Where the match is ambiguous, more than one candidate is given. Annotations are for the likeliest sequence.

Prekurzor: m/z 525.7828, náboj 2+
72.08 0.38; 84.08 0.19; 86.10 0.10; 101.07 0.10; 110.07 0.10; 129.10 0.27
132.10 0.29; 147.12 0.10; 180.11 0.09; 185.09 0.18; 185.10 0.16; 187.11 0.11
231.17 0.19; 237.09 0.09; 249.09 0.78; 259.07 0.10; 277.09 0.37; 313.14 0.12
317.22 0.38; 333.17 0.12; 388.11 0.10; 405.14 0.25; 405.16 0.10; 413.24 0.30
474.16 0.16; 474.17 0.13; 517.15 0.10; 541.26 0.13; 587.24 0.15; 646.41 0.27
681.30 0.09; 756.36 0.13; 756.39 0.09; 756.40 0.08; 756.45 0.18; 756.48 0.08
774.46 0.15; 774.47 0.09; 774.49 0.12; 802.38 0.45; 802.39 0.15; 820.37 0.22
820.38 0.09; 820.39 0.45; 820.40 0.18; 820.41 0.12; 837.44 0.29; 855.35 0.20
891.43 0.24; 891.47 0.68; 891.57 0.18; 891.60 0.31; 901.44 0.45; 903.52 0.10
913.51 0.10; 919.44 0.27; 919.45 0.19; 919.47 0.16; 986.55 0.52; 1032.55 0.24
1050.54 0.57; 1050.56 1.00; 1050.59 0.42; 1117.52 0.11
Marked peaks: y1 +L (132.10), y2 +V (231.17), y6 (646.41), y7 +Q (774.47), y8 +E (903.52), b2 +M[Oxidation]E (277.09), b3 +Q (405.14), b7 (820.39), b8 +V (919.45), y7-H2O (756.45), b3-NH3 (388.11), b4-H2O (474.17), b5-CH4SO (541.26), b5-H2O (587.24), b7-CH4SO (756.39), b7-H2O (802.38), b8-H2O (901.44), a2 (249.09), a8 (891.47), immonium L/I (86.10)
Suggested sequence: M[Oxidation]EQSIKSVL
Assignment confidence: 0.99
PTMs: oxidation on M1
Calculated monoisotopic mass: 1049.5427 Da
Error: +7.9 ppm
Matched intensity: 37%
Bonds covered: 5 of 8
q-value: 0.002
Protein match: Poly(U)-binding-splicing factor PUF60 (PUF60, Q9UHX1)
Taxon: Homo sapiens
Precursor neutral mass: 1049.551 Da

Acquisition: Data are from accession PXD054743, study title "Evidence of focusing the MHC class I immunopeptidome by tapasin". This one is from Homo sapiens. Conditions of this sample: strain: LCL 721.220; material: B-lymphoblast cell line; genotype: HLA-B*44:05 with tapasin; extract: MHC class I immunoaffinity purified peptides, acid eluted; fraction: 6. These are peptides measured without any protease digest. The peptides were measured on TripleTOF 5600.